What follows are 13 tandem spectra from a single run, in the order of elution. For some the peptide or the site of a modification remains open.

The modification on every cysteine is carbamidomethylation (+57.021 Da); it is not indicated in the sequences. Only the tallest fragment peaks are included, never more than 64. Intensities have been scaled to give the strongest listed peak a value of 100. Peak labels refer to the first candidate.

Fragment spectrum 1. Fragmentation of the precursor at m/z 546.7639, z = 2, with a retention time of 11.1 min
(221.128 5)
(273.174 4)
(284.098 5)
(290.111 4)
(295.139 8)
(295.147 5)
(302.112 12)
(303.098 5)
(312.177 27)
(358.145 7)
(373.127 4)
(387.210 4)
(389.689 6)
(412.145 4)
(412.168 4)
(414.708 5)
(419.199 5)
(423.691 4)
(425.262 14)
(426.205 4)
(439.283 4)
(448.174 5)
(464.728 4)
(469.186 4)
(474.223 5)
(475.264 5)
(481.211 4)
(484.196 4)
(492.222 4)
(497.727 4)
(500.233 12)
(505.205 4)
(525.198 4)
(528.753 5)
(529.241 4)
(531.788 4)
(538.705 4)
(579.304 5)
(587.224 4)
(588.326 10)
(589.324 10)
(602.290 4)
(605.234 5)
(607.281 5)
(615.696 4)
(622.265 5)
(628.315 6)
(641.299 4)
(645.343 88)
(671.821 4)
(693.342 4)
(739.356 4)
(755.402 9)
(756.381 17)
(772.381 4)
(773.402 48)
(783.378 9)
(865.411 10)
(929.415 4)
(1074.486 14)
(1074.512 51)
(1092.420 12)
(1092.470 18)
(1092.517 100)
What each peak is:
| m/z | ion |
|---|---|
| 312.177 | y2 |
| 425.262 | y3 |
| 588.326 | y4 |
| 645.343 | y5 |
| 773.402 | y6 |
| 387.210 | y6^2 |
| 448.174 | b3 |
| 505.205 | b4 |
| 295.147 | y2-NH3 |
| 628.315 | y5-NH3 |
| 756.381 | y6-NH3 |
| 302.112 | b2-H2O |
| 1092.517 | prec |
Interpretation: EW[+3.9949]QGYLHR (probable)

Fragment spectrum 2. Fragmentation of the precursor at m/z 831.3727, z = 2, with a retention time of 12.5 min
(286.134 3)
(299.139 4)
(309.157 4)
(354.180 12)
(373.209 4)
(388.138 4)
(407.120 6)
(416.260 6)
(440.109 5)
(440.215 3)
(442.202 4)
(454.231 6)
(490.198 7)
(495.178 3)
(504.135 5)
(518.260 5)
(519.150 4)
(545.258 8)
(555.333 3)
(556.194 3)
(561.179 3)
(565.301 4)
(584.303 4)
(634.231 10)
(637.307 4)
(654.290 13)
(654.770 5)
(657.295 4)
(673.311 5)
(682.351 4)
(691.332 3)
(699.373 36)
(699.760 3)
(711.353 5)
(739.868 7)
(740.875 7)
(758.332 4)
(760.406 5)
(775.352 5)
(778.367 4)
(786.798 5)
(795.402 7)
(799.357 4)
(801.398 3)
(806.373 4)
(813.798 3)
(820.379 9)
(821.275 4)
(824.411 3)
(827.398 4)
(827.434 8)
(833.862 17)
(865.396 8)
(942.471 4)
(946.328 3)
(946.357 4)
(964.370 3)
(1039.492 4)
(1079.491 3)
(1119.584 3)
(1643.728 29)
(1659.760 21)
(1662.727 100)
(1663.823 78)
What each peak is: none
Interpretation: no peptide assigned

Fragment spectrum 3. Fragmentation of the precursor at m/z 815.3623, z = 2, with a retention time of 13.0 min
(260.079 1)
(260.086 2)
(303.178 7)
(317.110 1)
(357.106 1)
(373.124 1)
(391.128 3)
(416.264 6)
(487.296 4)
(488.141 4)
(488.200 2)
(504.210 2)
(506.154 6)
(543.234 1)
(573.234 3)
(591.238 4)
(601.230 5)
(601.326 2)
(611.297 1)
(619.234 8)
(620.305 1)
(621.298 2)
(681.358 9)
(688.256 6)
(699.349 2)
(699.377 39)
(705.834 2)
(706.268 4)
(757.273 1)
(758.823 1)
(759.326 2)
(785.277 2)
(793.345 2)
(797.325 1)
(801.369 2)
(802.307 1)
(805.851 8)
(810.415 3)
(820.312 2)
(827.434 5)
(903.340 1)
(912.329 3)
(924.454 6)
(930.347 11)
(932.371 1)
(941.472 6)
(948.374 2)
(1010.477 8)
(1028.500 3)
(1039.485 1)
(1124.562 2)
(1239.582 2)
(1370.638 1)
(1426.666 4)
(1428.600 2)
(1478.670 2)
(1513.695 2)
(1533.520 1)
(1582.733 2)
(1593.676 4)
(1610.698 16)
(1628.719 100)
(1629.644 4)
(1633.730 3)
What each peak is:
| m/z | ion |
|---|---|
| 303.178 | y2 |
| 416.264 | y3 |
| 487.296 | y4 |
| 699.377 | y6 |
| 827.434 | y7 |
| 924.454 | y8 |
| 1124.562 | y10 |
| 1239.582 | y11 |
| 620.305 | y11^2 |
| 1370.638 | y12 |
| 260.086 | b3 |
| 391.128 | b4 |
| 506.154 | b5 |
| 619.234 | b6 |
| 706.268 | b7 |
| 681.358 | y6-H2O |
| 810.415 | y7-NH3 |
| 611.297 | y11-H2O^2 |
| 373.124 | b4-H2O |
| 488.141 | b5-H2O |
| 601.230 | b6-H2O |
| 688.256 | b7-H2O |
| 785.277 | b8-H2O |
| 591.238 | a6 |
Interpretation: DSGMDLSN[-17.0265]QPDAIQR (favoured) or DSGMDLSNQ[-17.0265]PDAIQR (outside chance)

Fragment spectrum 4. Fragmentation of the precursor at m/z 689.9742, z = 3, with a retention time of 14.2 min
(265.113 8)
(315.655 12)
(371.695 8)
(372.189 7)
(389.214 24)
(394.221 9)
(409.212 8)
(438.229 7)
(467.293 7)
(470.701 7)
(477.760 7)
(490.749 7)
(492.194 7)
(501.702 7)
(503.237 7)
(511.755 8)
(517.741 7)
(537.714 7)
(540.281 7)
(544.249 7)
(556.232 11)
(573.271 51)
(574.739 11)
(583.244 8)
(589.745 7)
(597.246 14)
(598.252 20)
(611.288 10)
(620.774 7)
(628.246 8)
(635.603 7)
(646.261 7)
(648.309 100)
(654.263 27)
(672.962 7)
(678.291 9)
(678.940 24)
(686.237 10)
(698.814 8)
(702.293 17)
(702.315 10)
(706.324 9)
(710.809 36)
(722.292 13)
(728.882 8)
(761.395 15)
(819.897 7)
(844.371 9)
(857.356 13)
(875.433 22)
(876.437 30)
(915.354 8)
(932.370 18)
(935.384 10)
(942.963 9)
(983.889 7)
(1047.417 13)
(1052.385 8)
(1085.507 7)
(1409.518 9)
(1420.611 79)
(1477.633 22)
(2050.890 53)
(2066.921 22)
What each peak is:
| m/z | ion |
|---|---|
| 389.214 | y3 |
| 648.309 | y5 |
| 761.395 | y6 |
| 875.433 | y7 |
| 511.755 | y8^2 |
| 932.370 | b8 |
| 597.246 | b10^2 |
| 654.263 | b11^2 |
| 1420.611 | b12 |
| 710.809 | b12^2 |
| 1477.633 | b13 |
| 372.189 | y3-NH3 |
| 503.237 | y8-NH3^2 |
| 915.354 | b8-NH3 |
Interpretation: DTSFHNETNFNLGW[+15.9949]QNK (probable)

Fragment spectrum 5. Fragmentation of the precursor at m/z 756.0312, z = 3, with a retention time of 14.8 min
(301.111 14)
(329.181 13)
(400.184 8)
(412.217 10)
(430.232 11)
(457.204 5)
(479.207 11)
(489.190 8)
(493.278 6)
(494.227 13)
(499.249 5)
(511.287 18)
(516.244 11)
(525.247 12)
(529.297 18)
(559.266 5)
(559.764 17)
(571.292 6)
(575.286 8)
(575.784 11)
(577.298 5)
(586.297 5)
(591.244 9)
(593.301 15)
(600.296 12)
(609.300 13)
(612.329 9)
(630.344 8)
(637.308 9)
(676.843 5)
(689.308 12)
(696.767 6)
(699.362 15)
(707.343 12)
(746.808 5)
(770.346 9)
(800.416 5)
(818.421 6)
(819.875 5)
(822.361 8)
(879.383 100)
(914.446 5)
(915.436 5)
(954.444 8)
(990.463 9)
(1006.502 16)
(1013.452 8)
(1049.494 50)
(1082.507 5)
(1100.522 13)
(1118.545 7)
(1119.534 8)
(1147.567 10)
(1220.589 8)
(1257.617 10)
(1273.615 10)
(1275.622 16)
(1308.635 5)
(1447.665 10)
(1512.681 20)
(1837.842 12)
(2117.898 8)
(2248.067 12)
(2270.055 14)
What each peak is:
| m/z | ion |
|---|---|
| 494.227 | y4 |
| 593.301 | y5 |
| 707.343 | y6 |
| 822.361 | y7 |
| 879.383 | y8 |
| 1049.494 | y10 |
| 525.247 | y10^2 |
| 329.181 | b4 |
| 430.232 | b5 |
| 529.297 | b6 |
| 630.344 | b7 |
| 818.421 | b9 |
| 990.463 | b11 |
| 1118.545 | b12 |
| 575.286 | y5-H2O |
| 516.244 | y10-H2O^2 |
| 412.217 | b5-H2O |
| 511.287 | b6-H2O |
| 612.329 | b7-H2O |
| 699.362 | b8-H2O |
| 800.416 | b9-H2O |
| 915.436 | b10-H2O |
| 1100.522 | b12-H2O |
| 1257.617 | b14-NH3 |
| 301.111 | internal N[+0.9840]GQ |
| 400.184 | internal N[+0.9840]GQV |
Interpretation: TVGATVTSTN[+0.9840]GQVGIGDNVSMEK (probable)

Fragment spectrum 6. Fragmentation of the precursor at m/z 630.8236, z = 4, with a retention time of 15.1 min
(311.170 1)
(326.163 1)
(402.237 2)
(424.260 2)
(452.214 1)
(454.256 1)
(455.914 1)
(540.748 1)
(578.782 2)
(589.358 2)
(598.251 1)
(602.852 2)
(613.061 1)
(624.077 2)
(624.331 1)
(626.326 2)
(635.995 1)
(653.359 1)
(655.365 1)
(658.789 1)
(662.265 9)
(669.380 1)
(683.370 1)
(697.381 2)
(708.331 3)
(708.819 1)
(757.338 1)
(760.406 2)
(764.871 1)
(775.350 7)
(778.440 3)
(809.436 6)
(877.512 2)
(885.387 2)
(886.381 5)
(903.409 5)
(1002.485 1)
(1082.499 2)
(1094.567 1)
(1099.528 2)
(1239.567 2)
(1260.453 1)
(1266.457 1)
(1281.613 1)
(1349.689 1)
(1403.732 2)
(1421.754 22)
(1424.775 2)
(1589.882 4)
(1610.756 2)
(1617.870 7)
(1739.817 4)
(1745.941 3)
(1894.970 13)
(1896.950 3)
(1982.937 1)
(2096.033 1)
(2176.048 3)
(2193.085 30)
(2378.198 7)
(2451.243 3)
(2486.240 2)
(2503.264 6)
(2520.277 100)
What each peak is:
| m/z | ion |
|---|---|
| 662.265 | y4 |
| 775.350 | y5 |
| 903.409 | y6 |
| 452.214 | y6^2 |
| 1002.485 | y7 |
| 1099.528 | y8 |
| 578.782 | y9^2 |
| 658.789 | y10^2 |
| 708.331 | y11^2 |
| 764.871 | y12^2 |
| 1739.817 | y14 |
| 1982.937 | y16 |
| 2096.033 | y17 |
| 2193.085 | y18 |
| 2378.198 | y20 |
| 613.061 | y21^4 |
| 653.359 | b7 |
| 602.852 | b12^2 |
| 402.237 | b12^3 |
| 1421.754 | b14 |
| 1617.870 | b16 |
| 809.436 | b16^2 |
| 1745.941 | b17 |
| 886.381 | y6-NH3 |
| 1082.499 | y8-NH3 |
| 2176.048 | y18-NH3 |
| 311.170 | b4-NH3 |
| 1403.732 | b14-H2O |
| 1589.882 | a16 |
| 626.326 | prec-H2O^4 |
| 2520.277 | prec |
Interpretation: AAGKPIDKPNLVCGPVQICW[+31.9898]HK (probable)

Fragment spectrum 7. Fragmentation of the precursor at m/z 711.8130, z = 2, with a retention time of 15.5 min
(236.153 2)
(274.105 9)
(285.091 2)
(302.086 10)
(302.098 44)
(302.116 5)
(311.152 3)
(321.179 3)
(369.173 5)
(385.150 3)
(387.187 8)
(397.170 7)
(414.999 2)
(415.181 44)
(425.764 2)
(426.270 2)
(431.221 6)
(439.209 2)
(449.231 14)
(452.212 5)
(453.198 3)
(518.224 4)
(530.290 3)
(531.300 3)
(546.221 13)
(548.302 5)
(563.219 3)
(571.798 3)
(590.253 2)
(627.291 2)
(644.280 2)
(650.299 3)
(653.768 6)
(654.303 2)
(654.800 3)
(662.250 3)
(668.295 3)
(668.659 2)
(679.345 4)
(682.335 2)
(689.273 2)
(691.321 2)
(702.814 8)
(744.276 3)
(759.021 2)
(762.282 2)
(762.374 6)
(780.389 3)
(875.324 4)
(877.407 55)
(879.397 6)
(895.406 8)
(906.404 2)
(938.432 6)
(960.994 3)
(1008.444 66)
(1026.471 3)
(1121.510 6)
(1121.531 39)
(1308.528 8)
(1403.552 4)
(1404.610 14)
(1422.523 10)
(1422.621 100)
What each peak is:
| m/z | ion |
|---|---|
| 321.179 | y3 |
| 449.231 | y5 |
| 548.302 | y6 |
| 679.345 | y7 |
| 780.389 | y8 |
| 877.407 | y9 |
| 439.209 | y9^2 |
| 1008.444 | y10 |
| 1121.531 | y11 |
| 654.303 | y13^2 |
| 302.098 | b3 |
| 415.181 | b4 |
| 546.221 | b5 |
| 744.276 | b7 |
| 875.324 | b8 |
| 431.221 | y5-H2O |
| 530.290 | y6-H2O |
| 762.374 | y8-H2O |
| 397.170 | b4-H2O |
| 274.105 | a3 |
| 387.187 | a4 |
| 518.224 | a5 |
| 702.814 | prec-H2O^2 |
| 1422.621 | prec |
| 654.800 | y13^2 isotope |
Interpretation: DGEIMD[-18.0106]TMVGASSK (uncertain) or DGEIMDT[-18.0106]MVGASSK (outside chance)

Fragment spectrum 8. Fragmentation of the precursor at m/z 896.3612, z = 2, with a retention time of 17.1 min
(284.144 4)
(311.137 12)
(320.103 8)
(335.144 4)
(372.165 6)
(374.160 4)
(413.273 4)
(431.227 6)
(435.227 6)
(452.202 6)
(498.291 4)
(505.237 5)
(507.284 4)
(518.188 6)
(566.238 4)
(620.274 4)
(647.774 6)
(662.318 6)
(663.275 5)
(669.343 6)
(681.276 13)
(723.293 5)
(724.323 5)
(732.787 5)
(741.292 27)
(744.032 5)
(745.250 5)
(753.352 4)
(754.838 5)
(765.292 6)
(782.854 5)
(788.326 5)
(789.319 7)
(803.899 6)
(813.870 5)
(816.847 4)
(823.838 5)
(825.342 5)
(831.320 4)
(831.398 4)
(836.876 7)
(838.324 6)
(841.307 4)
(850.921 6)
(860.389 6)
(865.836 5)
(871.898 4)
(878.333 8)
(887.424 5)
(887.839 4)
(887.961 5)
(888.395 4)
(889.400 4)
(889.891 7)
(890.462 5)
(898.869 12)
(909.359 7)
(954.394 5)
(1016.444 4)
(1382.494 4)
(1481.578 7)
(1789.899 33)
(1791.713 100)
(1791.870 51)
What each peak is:
| m/z | ion |
|---|---|
| 335.144 | y2 |
| 723.293 | y5 |
| 838.324 | y6 |
| 1382.494 | y11 |
| 1481.578 | y12 |
| 741.292 | y12^2 |
| 311.137 | b2 |
| 681.276 | b6 |
| 841.307 | b7 |
| 954.394 | b8 |
| 732.787 | y12-NH3^2 |
| 663.275 | b6-H2O |
| 887.839 | prec-NH3^2 |
Interpretation: FYVDSS[-18.0106]CIDCDLCR (outside chance) or FYVDS[-18.0106]SCIDCDLCR (outside chance) or FYVD[-18.0106]SSCIDCDLCR (outside chance)

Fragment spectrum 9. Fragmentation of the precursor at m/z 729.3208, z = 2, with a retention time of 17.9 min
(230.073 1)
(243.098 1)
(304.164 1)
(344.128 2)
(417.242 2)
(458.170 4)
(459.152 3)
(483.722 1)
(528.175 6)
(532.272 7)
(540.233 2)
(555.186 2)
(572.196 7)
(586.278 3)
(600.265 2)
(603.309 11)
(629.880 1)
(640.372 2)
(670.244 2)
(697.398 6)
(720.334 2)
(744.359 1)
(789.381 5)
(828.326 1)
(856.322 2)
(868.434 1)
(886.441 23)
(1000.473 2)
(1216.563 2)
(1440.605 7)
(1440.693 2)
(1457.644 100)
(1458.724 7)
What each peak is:
| m/z | ion |
|---|---|
| 304.164 | y2 |
| 417.242 | y3 |
| 532.272 | y4 |
| 603.309 | y5 |
| 789.381 | y6 |
| 886.441 | y7 |
| 1000.473 | y8 |
| 458.170 | b4 |
| 586.278 | y5-NH3 |
| 868.434 | y7-H2O |
| 344.128 | b3-NH3 |
| 555.186 | b5-NH3 |
| 720.334 | prec-H2O^2 |
| 1457.644 | prec |
Interpretation: QMTD[-18.0106]NPWADIER (favoured) or QMT[-18.0106]DNPWADIER (outside chance)

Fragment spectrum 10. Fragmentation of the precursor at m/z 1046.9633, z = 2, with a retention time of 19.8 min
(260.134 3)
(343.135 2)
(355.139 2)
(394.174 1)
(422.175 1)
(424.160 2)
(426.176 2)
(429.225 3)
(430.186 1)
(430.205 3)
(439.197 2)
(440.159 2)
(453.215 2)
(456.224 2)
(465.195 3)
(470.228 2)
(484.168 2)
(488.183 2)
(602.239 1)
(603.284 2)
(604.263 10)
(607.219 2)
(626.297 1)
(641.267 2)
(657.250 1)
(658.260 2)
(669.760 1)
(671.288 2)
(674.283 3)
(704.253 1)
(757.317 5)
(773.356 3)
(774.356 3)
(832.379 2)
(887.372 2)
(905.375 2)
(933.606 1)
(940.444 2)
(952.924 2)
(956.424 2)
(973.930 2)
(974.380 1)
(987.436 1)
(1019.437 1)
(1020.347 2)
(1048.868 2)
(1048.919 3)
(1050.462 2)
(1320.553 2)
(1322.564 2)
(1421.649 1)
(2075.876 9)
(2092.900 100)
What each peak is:
| m/z | ion |
|---|---|
| 604.263 | y5 |
| 905.375 | y7 |
| 1320.553 | y12 |
| 343.135 | b4 |
| 456.224 | b5 |
| 674.283 | b6 |
| 773.356 | b7 |
| 887.372 | y7-H2O |
| 952.924 | y17-NH3^2 |
| 439.197 | b5-NH3 |
| 657.250 | b6-NH3 |
| 2092.900 | prec |
Interpretation: GNGNIW[+31.9898]VGGMGIWDDQDAR (uncertain)

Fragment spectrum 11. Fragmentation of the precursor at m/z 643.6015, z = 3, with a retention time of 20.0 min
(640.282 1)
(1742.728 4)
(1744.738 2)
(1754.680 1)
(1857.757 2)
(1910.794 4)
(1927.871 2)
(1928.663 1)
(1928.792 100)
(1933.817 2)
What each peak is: none
Interpretation: no peptide assigned

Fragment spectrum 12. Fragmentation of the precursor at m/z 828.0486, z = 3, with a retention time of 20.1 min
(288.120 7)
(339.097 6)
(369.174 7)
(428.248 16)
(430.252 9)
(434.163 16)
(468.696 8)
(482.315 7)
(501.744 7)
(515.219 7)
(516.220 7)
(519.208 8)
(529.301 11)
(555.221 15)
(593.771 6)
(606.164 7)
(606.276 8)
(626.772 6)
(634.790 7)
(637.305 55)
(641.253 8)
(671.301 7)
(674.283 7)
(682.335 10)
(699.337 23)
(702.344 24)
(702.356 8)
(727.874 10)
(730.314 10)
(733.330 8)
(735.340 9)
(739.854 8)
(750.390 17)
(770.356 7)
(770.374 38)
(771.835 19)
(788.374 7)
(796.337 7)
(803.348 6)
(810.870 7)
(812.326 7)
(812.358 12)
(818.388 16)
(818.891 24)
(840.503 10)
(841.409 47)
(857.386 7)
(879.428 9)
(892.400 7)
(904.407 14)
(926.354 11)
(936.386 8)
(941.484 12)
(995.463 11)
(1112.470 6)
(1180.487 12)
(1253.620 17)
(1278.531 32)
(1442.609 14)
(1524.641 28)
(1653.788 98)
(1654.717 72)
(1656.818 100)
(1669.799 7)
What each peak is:
| m/z | ion |
|---|---|
| 515.219 | y4 |
| 699.337 | y6 |
| 770.374 | y7 |
| 841.409 | y8 |
| 674.283 | b7 |
| 1278.531 | b13 |
| 1524.641 | b15-H2O |
Interpretation: GIDGPM[+15.9949]SGYNGNVYTVAAALEN[-17.0265]NR (outside chance) or GIDGPM[+15.9949]SGYNGNVYTVAAALENN[-17.0265]R (outside chance)

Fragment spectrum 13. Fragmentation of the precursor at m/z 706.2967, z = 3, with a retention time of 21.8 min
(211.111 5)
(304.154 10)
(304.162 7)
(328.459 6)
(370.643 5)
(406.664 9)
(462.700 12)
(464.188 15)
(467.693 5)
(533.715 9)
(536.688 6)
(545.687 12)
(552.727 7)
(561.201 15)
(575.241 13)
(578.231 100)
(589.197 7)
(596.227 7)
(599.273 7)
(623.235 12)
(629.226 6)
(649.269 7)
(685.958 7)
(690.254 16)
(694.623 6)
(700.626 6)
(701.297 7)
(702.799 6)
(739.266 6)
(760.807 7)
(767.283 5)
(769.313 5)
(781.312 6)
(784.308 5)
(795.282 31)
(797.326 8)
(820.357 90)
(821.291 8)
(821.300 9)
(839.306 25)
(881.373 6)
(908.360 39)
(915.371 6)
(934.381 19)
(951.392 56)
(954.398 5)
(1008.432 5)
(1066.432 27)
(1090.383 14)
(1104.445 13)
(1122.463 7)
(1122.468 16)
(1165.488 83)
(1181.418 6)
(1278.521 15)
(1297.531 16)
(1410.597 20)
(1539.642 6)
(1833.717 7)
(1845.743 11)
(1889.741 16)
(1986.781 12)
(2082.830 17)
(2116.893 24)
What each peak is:
| m/z | ion |
|---|---|
| 304.162 | y2 |
| 464.188 | y3 |
| 578.231 | y4 |
| 820.357 | y6 |
| 951.392 | y7 |
| 1066.432 | y8 |
| 533.715 | y8^2 |
| 1165.488 | y9 |
| 1889.741 | y16 |
| 623.235 | b6 |
| 839.306 | b8 |
| 1297.531 | b12 |
| 1410.597 | b13 |
| 1539.642 | b14 |
| 561.201 | y4-NH3 |
| 690.254 | y5-NH3 |
| 467.693 | y7-NH3^2 |
| 908.360 | y15-NH3^2 |
| 1986.781 | y17-NH3 |
| 211.111 | b2-NH3 |
| 821.300 | b8-H2O |
| 934.381 | b9-H2O |
| 700.626 | prec-NH3^3 |
Interpretation: LNGDAQDTIVDMLENCER, carrying an aluminium ion in place of three protons (+23.958 Da) at an undetermined site (probable)

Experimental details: The sample material stems from Akkermansia muciniphila ATCC BAA-835. Sample details: strain: ATCC BAA-835; treatment: monoculture; medium: BHI base medium; material: cell pellet; time: 24 h. The proteins underwent trypsin digestion. Mass spectrometer: timsTOF Pro.